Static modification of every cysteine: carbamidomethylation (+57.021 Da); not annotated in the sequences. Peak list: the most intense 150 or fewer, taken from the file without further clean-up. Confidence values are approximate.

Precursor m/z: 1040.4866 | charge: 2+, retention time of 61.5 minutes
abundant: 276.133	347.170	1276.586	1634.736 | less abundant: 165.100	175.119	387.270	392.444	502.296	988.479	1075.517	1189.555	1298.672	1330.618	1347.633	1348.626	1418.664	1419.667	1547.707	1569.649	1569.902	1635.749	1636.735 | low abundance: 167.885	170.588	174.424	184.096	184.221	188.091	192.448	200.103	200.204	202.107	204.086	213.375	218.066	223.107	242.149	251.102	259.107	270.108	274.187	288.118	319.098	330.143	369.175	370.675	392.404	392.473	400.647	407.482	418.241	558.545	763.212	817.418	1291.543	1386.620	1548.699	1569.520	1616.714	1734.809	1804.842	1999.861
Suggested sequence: FQAVSEAASNSGNWEDLVR - confident, 99%
Mods: none; Monoisotopic mass: 2078.9657 Da; Intensity explained: 70%; Source protein: Clathrin heavy chain (A0A3Q0KQD5); Residues: 1138-1156; Order taken from the database: F1-Q2, G12-N13, W14-E15
Ion assignments:
175.12	y1
200.10	internal QA
259.11	b2-17
270.11	internal SEA-18
274.19	y2
276.13	b2
288.12	internal SEA
330.14	b3-17
347.17	b3
387.27	y3
502.30	y4
817.42	y6
988.48	y8
1075.52	y9
1189.56	y10
1276.59	y11
1347.63	y12
1348.63	y12 isotope
1418.66	y13
1419.67	y13 isotope
1547.71	y14
1548.70	y14 isotope
1616.71	y15-18
1634.74	y15
1635.75	y15 isotope
1804.84	y17

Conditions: The sample was obtained from Schistosoma mansoni. Conditions of this sample: material: esophageal fragment of adult worm; time: adult, 45 days after mouse infection. For digestion, trypsin was used. Note that the instrument was Q Exactive HF.